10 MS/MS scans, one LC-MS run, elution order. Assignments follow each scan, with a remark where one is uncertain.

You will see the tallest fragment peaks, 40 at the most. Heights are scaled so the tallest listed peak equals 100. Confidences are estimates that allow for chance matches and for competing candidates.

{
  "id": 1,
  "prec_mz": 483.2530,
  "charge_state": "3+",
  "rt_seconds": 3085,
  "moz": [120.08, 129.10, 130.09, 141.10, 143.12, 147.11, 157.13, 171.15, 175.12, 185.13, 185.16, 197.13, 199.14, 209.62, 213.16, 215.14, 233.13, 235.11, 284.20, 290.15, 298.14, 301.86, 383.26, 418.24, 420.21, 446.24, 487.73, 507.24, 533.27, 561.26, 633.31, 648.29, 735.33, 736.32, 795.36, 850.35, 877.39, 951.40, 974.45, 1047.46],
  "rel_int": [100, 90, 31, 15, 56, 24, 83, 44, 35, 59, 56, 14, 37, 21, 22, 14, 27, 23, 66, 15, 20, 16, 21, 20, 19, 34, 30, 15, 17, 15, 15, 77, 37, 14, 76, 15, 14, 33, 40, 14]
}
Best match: ALVVITDNNSGTDK as its M+1 isotope (99%)
PTMs: none
Calculated mass: 1445.7362 Da
Order not shown by the fragments: A1-L2, G11-D13
Fragment assignments: y1-18 at 129.10, y1-17 at 130.09, y1 at 147.11, a2 at 157.13, b2 at 185.13, b3 at 284.20, b4 at 383.26, y4 at 420.21, y5 at 507.24, y7 at 735.33, y8 at 850.35, y9 at 951.40, y10-17 at 1047.46

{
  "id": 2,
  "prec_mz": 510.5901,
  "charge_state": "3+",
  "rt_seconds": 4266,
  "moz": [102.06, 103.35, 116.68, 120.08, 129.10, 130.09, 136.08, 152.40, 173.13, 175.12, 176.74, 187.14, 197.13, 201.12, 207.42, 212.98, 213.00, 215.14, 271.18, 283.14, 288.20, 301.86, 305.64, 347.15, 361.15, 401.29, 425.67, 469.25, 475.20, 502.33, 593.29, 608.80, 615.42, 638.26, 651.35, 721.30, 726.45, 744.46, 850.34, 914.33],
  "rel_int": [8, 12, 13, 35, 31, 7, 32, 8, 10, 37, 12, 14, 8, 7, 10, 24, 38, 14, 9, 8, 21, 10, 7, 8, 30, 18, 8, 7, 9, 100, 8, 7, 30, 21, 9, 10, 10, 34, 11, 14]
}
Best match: C[+57.0215]KADYM[+15.9949]ELTLIR as its M+1 isotope (98%)
PTMs: carbamidomethylation on C1 and oxidation on M6
Calculated mass: 1527.7425 Da
Order not shown by the fragments: C1-D4
Fragment assignments: imm. E at 102.06, imm. Y at 136.08, y1 at 175.12, internal LT-28 at 187.14, internal LT-18 at 197.13, internal LT at 215.14, y2-17 at 271.18, y2 at 288.20, y3 at 401.29, b4 at 475.20, y4 at 502.33, y5 at 615.42, b5 at 638.26, b6-64 at 721.30, y6-18 at 726.45, y6 at 744.46, b7-64 at 850.34, b7 at 914.33

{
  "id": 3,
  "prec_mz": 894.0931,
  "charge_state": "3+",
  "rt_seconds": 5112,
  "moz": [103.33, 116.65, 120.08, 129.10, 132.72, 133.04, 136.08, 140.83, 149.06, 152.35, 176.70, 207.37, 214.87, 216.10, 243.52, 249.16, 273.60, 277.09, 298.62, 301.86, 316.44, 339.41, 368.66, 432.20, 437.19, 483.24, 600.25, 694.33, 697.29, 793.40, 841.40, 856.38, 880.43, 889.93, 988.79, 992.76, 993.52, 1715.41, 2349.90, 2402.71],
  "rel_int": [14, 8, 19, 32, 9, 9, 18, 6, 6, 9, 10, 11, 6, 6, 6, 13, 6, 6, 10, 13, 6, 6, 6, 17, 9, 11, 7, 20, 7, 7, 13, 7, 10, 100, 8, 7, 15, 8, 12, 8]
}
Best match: YLC[+57.0215]YTTVPPC[+57.0215]KTSDLSVYVPC[+57.0215]R as its M+1 isotope (90%)
PTMs: carbamidomethylation on C3, carbamidomethylation on C10 and carbamidomethylation on C21
Calculated mass: 2678.2543 Da
Order not shown by the fragments: Y1-C3, T5-V7, P9-D14, Y18-V19, P20-R22
Fragment assignments: imm. C(cam) at 133.04, imm. Y at 136.08, a2 at 249.16, y3 at 432.20, b3 at 437.19, internal PPC[+57.0215]K at 483.24, b4 at 600.25, y5 at 694.33, y6 at 793.40, y14(2+) at 841.40, y7 at 880.43, y15(2+) at 889.93, y8 at 993.52

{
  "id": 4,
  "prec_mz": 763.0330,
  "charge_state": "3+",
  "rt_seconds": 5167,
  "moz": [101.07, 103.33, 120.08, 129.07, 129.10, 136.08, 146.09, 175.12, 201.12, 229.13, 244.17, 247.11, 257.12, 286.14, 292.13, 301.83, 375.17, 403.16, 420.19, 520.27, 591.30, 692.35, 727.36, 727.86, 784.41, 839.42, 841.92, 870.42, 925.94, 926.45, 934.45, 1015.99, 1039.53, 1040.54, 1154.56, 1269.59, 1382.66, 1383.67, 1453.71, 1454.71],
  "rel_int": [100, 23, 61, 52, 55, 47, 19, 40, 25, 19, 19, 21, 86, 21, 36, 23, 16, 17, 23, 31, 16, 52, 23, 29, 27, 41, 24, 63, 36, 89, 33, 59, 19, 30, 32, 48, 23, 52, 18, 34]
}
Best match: GAQYQGDIALDDISFTAGC[+57.0215]KR as its M+1 isotope (98%)
PTMs: carbamidomethylation on C19
Calculated mass: 2285.0746 Da
Order not shown by the fragments: G1-A2, Q5-I8, G18-K20
Fragment assignments: a2 at 101.07, imm. F at 120.08, b2 at 129.07, imm. Y at 136.08, y1 at 175.12, internal IS at 201.12, a3 at 229.13, b3 at 257.12, internal GDI at 286.14, internal QY at 292.13, b4-17 at 403.16, b4 at 420.19, y4 at 520.27, y5 at 591.30, y6 at 692.35, y13(2+) at 727.36, y13(2+) 13C at 727.86, y7 at 839.42, y8 at 926.45, y9 at 1039.53, y9 13C at 1040.54, y10 at 1154.56, y11 at 1269.59, y12 at 1382.66, y12 13C at 1383.67, y13 at 1453.71, y13 13C at 1454.71

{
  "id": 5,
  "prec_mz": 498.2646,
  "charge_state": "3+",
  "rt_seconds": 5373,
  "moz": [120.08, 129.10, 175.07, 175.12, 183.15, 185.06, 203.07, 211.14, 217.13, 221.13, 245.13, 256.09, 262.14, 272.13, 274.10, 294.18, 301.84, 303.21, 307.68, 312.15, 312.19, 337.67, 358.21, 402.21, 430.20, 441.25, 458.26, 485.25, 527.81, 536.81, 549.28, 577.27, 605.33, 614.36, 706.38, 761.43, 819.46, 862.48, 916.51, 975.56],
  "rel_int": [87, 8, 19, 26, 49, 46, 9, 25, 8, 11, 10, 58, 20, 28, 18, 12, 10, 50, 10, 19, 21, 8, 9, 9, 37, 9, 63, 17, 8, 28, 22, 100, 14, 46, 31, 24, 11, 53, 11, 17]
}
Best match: RN[+0.9840]SAFPLTFPVDK (90%)
PTMs: deamidation on N2
Calculated mass: 1491.7722 Da
Mass error: -0.1 ppm
Order not shown by the fragments: R1-N2, S3-A4, P10-V11, D12-K13
Fragment assignments: imm. F at 120.08, y1-18 at 129.10, internal N[+0.9840]SA-18 at 256.09, y2 at 262.14, b2 at 272.13, internal N[+0.9840]SA at 274.10, internal PLT-18 at 294.18, internal PVD at 312.15, internal PLT at 312.19, b6(2+) at 337.67, internal FPL at 358.21, a4 at 402.21, b4 at 430.20, y4 at 458.26, a5 at 549.28, b5 at 577.27, y5 at 605.33, y6 at 706.38, y7 at 819.46, y8 at 916.51

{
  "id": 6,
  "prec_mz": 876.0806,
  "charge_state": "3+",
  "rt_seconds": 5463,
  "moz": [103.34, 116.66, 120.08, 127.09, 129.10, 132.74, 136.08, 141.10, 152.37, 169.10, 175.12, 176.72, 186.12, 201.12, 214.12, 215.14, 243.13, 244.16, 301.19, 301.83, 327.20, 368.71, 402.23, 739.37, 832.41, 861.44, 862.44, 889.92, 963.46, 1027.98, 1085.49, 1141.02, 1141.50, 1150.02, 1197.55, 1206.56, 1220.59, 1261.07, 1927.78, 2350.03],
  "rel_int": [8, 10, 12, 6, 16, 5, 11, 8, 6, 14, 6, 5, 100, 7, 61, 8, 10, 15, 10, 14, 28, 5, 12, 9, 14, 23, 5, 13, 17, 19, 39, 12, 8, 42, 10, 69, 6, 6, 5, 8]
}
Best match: NVLEDEFDWTRGSGGTPSQFTGPK as its M+1 isotope (99%)
PTMs: none
Calculated mass: 2624.2143 Da
Order not shown by the fragments: N1-V2, T10-R11, G12-T16, P17-F20, P23-K24
Fragment assignments: imm. F at 120.08, y1-18 at 129.10, a2 at 186.12, b2 at 214.12, internal LE-28 at 215.14, internal LE at 243.13, y2 at 244.16, y3 at 301.19, b3 at 327.20, y4 at 402.23, y15(2+) at 739.37, y16(2+) at 832.41, y8 at 861.44, y17(2+) at 889.92, y18(2+) at 963.46, y19(2+) at 1027.98, y20(2+) at 1085.49, y21-18(2+) at 1141.02, y21-17(2+) at 1141.50, y21(2+) at 1150.02, y22-18(2+) at 1197.55, y22(2+) at 1206.56, y13 at 1220.59

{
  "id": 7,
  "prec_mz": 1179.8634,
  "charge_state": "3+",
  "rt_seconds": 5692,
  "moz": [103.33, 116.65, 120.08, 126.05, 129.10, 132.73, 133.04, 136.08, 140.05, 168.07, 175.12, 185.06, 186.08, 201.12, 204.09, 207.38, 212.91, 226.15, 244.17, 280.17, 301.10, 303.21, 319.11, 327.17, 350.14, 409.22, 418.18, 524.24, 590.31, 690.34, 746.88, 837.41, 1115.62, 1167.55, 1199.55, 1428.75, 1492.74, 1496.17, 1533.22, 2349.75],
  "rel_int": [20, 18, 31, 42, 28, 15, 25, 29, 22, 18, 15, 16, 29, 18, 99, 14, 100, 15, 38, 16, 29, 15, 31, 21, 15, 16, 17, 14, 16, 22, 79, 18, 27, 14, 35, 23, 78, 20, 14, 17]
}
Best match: GTC[+57.0215]VQ[+0.9840]TEYVDPAC[+57.0215]EMTTVPTDPLM[+15.9949]AVKDFSR as its M+2 isotope (55%); GTC[+57.0215]VQTEYVDPAC[+57.0215]EMTTVPTDPLM[+15.9949]AVKDFSR as its M+3 isotope (5%)
A deamidated peptide is hard to tell from a heavier isotope of the unmodified one.
Fragment assignments for the first candidate: imm. F at 120.08, imm. C(cam) at 133.04, imm. Y at 136.08, y1 at 175.12, b3-18 at 301.10, b3 at 319.11, y3 at 409.22, b4 at 418.18, y4 at 524.24, y10(2+) at 590.31, y13(2+) at 746.88, y10-64 at 1115.62, y13-64 at 1428.75, y13 at 1492.74

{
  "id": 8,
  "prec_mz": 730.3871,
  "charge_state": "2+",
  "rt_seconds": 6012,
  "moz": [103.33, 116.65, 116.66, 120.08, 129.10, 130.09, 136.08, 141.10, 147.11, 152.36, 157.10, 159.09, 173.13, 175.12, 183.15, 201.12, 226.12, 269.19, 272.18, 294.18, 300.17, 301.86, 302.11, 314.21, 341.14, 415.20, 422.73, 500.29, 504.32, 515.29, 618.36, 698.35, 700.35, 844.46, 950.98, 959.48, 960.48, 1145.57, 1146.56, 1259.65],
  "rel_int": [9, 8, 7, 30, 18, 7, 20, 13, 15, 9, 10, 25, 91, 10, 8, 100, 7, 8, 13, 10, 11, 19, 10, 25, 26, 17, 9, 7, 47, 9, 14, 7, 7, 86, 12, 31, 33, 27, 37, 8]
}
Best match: SIIWDPENPLFK as its M+1 isotope (99%)
PTMs: none
Calculated mass: 1457.7555 Da
Order not shown by the fragments: S1-I2, P6-E7, P9-L10
Fragment assignments: imm. F at 120.08, y1-18 at 129.10, y1-17 at 130.09, y1 at 147.11, imm. W at 159.09, a2 at 173.13, b2 at 201.12, internal IW-28 at 272.18, y2 at 294.18, internal IW at 300.17, internal WD at 302.11, b3 at 314.21, internal PEN at 341.14, internal IWD at 415.20, y7(2+) at 422.73, b4 at 500.29, y4 at 504.32, y5 at 618.36, internal PENPLF at 698.35, y7 at 844.46, y8 at 959.48, y8 13C at 960.48, y9 at 1145.57, y9 13C at 1146.56

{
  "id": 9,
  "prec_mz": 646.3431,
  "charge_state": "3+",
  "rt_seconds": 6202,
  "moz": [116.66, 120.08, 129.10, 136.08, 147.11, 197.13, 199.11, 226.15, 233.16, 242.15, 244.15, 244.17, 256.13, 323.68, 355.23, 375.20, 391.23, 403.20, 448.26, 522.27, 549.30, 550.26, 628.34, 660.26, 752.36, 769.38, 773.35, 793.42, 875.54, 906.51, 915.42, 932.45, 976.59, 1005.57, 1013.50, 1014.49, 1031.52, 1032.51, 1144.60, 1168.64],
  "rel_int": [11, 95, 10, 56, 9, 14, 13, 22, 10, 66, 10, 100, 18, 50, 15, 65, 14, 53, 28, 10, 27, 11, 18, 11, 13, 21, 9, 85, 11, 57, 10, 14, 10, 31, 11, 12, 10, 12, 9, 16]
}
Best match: GALLGNNEYVLFPTGFPK (75%)
Fragment assignments: imm. F at 120.08, y1-18 at 129.10, imm. Y at 136.08, y1 at 147.11, internal PT at 199.11, y2-18 at 226.15, b3 at 242.15, y2 at 244.17, internal PTG at 256.13, y6(2+) at 323.68, b4 at 355.23, y3 at 391.23, internal FPTG at 403.20, y4 at 448.26, y5 at 549.30, y6-18 at 628.34, b8-17 at 752.36, b8 at 769.38, y7 at 793.42, y8 at 906.51, b9-17 at 915.42, b9 at 932.45, y9 at 1005.57, b10-18 at 1013.50, b10-17 at 1014.49, b10 at 1031.52, b10 13C at 1032.51, b11 at 1144.60, y10 at 1168.64

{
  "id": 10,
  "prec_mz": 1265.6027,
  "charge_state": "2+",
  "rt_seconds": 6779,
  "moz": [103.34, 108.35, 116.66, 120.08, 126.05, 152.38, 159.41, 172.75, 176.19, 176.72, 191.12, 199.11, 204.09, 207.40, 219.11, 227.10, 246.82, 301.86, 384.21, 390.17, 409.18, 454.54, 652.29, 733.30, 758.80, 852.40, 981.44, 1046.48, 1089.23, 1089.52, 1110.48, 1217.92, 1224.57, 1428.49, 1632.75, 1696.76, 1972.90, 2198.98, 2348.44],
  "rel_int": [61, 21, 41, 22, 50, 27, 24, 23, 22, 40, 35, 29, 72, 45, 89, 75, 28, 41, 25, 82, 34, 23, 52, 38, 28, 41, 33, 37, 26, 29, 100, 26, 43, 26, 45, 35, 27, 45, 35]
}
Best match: AFIPEYIDDELLEESLGWM[+15.9949]SR as its M+1 isotope (90%)
PTMs: oxidation on M19
Calculated mass: 2528.1781 Da
Order not shown by the fragments: A1-F2, I3-L12, S15-L16, G17-W18, M19-R21
Fragment assignments: imm. F at 120.08, a2 at 191.12, b2 at 219.11, internal PEY at 390.17, y3 at 409.18, y5 at 652.29, internal PEYIDD at 733.30, y7 at 852.40, y8 at 981.44, b9-18 at 1046.48, y9 at 1110.48

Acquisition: The analysed material came from Stylophora pistillata. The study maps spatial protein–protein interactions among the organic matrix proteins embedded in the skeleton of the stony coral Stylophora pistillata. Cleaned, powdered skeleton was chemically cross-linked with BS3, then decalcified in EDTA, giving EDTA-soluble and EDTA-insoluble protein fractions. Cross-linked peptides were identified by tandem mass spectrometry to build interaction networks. Bleached skeletal powder cross-linked with BS3 (5 or 10 mM), decalcified in 0.5 M EDTA into soluble and insoluble fractions, SDS-PAGE stacked, in-gel trypsin digestion; C18 reversed-phase LC-MS/MS on Q Exactive HF, cross-link search. Sample details: material: skeleton (cleaned skeletal powder); treatment: BS3 cross-linking; extract: EDTA-soluble skeletal organic matrix. Protein cleavage by trypsin. The instrument used was Q Exactive HF.